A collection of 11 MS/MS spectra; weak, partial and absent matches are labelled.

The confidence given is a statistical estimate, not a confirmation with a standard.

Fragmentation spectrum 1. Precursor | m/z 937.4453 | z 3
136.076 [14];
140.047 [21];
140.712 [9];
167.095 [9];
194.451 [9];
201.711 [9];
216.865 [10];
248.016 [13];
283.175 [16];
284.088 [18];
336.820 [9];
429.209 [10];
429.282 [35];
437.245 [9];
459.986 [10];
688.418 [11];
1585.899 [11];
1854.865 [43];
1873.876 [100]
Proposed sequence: no reliable match

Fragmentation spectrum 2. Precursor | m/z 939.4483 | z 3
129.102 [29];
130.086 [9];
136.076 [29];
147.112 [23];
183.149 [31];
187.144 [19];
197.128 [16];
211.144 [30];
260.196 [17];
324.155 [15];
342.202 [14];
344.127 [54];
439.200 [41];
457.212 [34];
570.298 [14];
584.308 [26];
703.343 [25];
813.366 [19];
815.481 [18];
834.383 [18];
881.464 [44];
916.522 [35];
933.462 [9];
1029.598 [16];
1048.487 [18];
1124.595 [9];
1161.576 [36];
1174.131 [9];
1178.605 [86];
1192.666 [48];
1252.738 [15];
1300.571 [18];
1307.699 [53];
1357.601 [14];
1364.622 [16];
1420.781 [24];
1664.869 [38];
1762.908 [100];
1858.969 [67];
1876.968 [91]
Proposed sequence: not identified

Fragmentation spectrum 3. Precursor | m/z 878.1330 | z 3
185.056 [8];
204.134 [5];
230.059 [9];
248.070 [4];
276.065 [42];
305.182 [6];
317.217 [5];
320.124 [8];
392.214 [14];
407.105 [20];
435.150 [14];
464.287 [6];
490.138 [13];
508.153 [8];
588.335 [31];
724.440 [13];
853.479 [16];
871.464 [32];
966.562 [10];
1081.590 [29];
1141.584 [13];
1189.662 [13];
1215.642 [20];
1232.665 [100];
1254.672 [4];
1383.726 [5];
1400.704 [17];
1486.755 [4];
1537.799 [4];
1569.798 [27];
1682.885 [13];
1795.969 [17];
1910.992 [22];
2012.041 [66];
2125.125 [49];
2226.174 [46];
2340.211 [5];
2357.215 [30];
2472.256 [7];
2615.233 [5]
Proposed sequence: unknown

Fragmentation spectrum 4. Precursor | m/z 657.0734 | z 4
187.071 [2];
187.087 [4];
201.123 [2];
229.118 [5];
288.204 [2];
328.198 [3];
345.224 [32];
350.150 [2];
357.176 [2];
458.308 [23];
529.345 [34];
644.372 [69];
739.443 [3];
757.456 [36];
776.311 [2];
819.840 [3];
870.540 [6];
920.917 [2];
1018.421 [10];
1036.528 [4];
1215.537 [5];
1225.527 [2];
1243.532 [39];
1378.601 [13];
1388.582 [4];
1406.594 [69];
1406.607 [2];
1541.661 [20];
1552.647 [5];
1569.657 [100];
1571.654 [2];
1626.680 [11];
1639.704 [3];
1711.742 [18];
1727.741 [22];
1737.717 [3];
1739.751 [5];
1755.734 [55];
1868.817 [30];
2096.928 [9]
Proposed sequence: unknown

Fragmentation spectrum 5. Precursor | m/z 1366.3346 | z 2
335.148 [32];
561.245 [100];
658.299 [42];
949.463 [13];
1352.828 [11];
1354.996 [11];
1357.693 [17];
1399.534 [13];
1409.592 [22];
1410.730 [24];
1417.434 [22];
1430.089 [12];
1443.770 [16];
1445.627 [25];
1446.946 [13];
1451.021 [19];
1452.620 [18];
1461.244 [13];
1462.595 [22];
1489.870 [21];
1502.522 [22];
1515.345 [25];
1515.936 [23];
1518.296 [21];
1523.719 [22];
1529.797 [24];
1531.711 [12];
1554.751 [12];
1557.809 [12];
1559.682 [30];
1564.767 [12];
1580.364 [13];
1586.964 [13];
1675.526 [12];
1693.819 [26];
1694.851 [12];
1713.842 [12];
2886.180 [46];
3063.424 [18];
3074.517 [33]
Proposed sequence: unknown

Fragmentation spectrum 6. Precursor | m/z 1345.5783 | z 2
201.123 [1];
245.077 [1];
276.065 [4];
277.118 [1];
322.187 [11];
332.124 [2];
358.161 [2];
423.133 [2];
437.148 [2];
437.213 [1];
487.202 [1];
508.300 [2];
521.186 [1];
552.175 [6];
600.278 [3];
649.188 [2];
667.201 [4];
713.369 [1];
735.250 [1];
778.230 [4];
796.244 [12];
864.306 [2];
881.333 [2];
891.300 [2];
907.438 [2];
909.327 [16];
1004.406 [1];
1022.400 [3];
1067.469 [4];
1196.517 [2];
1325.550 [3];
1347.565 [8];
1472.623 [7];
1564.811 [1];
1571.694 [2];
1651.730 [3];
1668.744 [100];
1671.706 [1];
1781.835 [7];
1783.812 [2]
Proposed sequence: DC(cam)FEDELIPVFEEC(cam)GHIYDFR (prob. 0.99)
Annotated peaks:
m/z 245.077: internal ED
m/z 276.065: b2
m/z 277.118: internal FE
m/z 322.187: y2
m/z 358.161: internal DEL
m/z 423.133: b3
m/z 437.148: internal C(cam)FE
m/z 437.213: y3
m/z 487.202: internal EDEL
m/z 521.186: internal FEDE
m/z 552.175: b4
m/z 600.278: y4
m/z 649.188: b5-H2O
m/z 667.201: b5
m/z 778.230: b6-H2O
m/z 796.244: b6
m/z 881.333: a7
m/z 907.438: y7
m/z 909.327: b7
m/z 1004.406: b8-H2O
m/z 1067.469: y8
m/z 1196.517: y9
m/z 1325.550: y10
m/z 1472.623: y11
m/z 1571.694: y12
m/z 1651.730: y13-NH3
m/z 1668.744: y13
m/z 1781.835: y14

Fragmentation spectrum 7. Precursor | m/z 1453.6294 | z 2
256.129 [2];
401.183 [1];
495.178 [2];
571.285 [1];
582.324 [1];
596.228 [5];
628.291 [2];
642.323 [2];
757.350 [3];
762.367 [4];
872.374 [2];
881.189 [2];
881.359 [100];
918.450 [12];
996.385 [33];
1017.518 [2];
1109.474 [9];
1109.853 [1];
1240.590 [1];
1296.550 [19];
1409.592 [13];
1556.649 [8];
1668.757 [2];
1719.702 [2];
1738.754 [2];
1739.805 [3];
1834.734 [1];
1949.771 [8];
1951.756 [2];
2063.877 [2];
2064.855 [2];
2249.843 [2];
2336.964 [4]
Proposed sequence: IAMPASSWLDDYFNWIDPSTTC(cam)C(cam)R (prob. 0.90)
Annotated peaks:
m/z 256.129: internal PAS
m/z 495.178: y3
m/z 571.285: b6
m/z 596.228: y4
m/z 642.323: internal PASSWL
m/z 881.359: y7
m/z 996.385: y8
m/z 1109.474: y9
m/z 1409.592: y11
m/z 1556.649: y12
m/z 1719.702: y13
m/z 1834.734: y14
m/z 1949.771: y15

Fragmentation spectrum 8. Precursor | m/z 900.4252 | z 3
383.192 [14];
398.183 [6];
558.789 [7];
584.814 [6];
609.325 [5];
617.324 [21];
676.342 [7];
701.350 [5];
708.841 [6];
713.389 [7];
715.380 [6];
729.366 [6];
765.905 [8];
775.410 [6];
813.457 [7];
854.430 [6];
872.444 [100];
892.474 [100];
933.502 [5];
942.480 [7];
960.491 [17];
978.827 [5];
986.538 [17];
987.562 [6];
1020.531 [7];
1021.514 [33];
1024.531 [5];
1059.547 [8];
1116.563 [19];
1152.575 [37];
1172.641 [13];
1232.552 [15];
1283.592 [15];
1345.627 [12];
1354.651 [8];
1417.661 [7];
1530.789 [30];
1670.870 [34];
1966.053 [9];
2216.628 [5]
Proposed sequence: SELSGNLEEC(cam)LLAMMEPSVLYDAK (prob. 0.90)
Annotated peaks:
m/z 609.325: y5
m/z 701.350: b7
m/z 892.474: y8
m/z 1021.514: y9
m/z 1152.575: y10
m/z 1232.552: b11
m/z 1283.592: y11
m/z 1345.627: b12
m/z 1354.651: y12

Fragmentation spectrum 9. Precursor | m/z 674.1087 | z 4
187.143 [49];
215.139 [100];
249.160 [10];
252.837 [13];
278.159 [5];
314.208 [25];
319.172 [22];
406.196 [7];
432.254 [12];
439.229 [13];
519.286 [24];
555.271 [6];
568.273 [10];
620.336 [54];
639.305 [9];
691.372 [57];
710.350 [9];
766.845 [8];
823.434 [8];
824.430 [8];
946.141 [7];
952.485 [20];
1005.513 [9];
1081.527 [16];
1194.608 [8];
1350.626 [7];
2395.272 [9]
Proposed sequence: TLVPGGGAVEAALSIYLENFATSLGSR (prob. 0.90)
Annotated peaks:
m/z 187.143: a2
m/z 215.139: b2
m/z 314.208: b3
m/z 319.172: y3
m/z 406.196: internal YLE
m/z 432.254: y4
m/z 439.229: internal PGGGAV
m/z 519.286: y5
m/z 620.336: y6
m/z 691.372: y7
m/z 952.485: y9
m/z 1081.527: y10
m/z 1194.608: y11

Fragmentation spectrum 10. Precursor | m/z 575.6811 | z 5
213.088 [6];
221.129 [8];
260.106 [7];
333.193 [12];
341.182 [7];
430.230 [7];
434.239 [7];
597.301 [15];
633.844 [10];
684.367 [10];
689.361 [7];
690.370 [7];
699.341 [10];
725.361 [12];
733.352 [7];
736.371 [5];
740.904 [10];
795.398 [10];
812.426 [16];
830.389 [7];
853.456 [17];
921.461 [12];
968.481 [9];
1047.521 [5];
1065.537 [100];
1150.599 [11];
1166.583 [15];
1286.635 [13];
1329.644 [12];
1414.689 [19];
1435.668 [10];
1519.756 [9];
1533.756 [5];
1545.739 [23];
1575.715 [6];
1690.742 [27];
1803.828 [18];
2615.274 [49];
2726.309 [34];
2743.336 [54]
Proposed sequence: MQMRPWLKIDMDYTPDKQYTWK (prob. 0.99)
Annotated peaks:
m/z 213.088: internal PD
m/z 260.106: b2
m/z 333.193: y2
m/z 341.182: internal PDK
m/z 434.239: y3
m/z 597.301: y4
m/z 725.361: y5
m/z 733.352: internal PDKQYT
m/z 853.456: y6
m/z 968.481: y7
m/z 1047.521: y8-H2O
m/z 1065.537: y8
m/z 1166.583: y9
m/z 1329.644: y10
m/z 1545.739: b12
m/z 1575.715: y12
m/z 1690.742: y13
m/z 1803.828: y14
m/z 2615.274: y20
m/z 2726.309: y21-NH3
m/z 2743.336: y21

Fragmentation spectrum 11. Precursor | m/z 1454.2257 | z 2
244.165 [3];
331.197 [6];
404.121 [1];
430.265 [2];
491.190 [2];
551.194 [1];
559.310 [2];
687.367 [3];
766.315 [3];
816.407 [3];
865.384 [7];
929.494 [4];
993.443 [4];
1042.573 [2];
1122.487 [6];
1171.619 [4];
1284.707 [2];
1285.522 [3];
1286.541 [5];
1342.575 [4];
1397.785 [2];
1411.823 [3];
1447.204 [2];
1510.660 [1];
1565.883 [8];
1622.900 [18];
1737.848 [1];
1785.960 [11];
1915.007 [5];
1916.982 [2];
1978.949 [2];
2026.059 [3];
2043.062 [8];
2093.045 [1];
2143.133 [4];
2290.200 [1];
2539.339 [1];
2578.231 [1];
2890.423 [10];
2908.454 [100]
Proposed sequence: SKC(cam)DQFVQEYGPALIEILEQEVSPK (prob. 0.99)
Annotated peaks:
m/z 244.165: y2
m/z 331.197: y3
m/z 404.121: internal C(cam)DQ
m/z 430.265: y4
m/z 491.190: b4
m/z 551.194: internal C(cam)DQF
m/z 559.310: y5
m/z 687.367: y6
m/z 766.315: b6
m/z 816.407: y7
m/z 865.384: b7
m/z 929.494: y8
m/z 993.443: b8
m/z 1042.573: y9
m/z 1122.487: b9
m/z 1171.619: y10
m/z 1284.707: y11
m/z 1342.575: b11
m/z 1397.785: y12
m/z 1510.660: b13
m/z 1565.883: y14
m/z 1622.900: y15
m/z 1785.960: y16
m/z 1915.007: y17
m/z 1978.949: b17
m/z 2043.062: y18

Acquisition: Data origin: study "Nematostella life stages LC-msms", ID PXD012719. Taxonomy: Nematostella vectensis. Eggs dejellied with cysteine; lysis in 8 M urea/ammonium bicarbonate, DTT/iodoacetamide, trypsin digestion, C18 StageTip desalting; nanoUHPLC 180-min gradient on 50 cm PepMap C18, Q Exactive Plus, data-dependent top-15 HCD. Protein cleavage by trypsin. Note that fragments of known charge are reported as if singly charged.